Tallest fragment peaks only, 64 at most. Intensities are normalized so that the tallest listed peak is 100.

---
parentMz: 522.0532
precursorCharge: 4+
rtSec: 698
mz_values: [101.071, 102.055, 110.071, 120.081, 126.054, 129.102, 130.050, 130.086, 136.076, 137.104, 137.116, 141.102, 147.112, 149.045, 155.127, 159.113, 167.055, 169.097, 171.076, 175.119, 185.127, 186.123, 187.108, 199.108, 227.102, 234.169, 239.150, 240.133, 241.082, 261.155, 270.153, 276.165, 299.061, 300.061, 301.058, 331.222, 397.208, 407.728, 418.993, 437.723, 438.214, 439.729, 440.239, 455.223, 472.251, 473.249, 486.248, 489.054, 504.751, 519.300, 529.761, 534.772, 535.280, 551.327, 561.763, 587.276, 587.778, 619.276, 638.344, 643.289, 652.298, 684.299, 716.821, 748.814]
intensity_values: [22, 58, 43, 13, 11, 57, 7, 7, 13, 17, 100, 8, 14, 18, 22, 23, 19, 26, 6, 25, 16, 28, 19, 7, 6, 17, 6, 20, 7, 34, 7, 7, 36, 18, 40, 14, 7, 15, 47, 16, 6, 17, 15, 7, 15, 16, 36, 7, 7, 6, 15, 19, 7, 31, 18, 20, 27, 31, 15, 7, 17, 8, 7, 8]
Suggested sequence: R[Label:13C(6)15N(4)]ESK[Label:13C(6)15N(2)]PEEPPPPK[Label:13C(6)15N(2)]K[Label:13C(6)15N(2)]PALDK[Label:13C(6)15N(2)], about even, 50%
Precursor neutral mass: 2084.184 Da
Fragment matches: 102.055 Imm-E | 137.116 y1-H2O | 155.127 y1 | 270.153 y2 | 276.165 y5^2 | 437.723 b7^2 | 486.248 b8^2 | 519.300 b4 | 534.772 b9^2 | 551.327 y5

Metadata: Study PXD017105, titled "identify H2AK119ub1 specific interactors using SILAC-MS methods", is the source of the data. Sample species: Homo sapiens. The sample: strain: HEK293T; material: nuclear extract pull-down; extract: mononucleosome pull-down, in-gel digest; bait: H2AK119ub1 mononucleosome and unmodified H2A mononucleosome mixed. The proteins were cleaved with trypsin. Instrument used: Q Exactive. Fragmentation used: HCD.